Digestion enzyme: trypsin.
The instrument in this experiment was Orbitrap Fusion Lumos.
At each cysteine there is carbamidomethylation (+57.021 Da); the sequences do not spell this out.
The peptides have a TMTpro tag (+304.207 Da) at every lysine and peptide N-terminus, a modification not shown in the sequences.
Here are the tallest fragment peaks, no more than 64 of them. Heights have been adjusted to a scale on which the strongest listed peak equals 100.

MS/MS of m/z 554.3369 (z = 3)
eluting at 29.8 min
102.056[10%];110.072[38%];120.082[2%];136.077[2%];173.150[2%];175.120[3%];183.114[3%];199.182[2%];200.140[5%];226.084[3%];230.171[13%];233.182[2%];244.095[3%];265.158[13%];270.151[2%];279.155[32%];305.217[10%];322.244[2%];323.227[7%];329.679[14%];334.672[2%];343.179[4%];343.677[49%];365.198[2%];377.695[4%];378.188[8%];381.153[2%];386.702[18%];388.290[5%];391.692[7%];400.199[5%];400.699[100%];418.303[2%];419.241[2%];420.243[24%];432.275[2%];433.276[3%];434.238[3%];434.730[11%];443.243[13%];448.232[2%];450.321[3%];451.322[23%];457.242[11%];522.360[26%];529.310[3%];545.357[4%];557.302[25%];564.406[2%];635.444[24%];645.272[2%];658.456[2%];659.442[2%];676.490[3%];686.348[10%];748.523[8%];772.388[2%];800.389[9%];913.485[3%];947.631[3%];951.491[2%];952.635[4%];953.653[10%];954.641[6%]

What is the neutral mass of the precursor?
Mass (neutral) 1659.989 Da, computed as (m/z − 1.00728) × 3.

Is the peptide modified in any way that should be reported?
None to report.

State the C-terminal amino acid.
K = lysine.

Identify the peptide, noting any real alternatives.
DHENIIIAK 99%

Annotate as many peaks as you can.
451.32,y1
522.36,y2
635.44,y3
748.52,y4
420.24,b1
557.30,b2
279.16,b2(2+)
686.35,b3
343.68,b3(2+)
800.39,b4
400.70,b4(2+)
457.24,b5(2+)
270.15,b2-H2O(2+)
334.67,b3-H2O(2+)
391.69,b4-H2O(2+)
448.23,b5-H2O(2+)
529.31,a2
226.08,internal EN-H2O
244.10,internal EN
381.15,internal HEN
102.06,imm(E)
110.07,imm(H)
305.22,cleaved tag

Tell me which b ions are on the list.
b1, b2, b3, b4 and b5.

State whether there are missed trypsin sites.
There are none.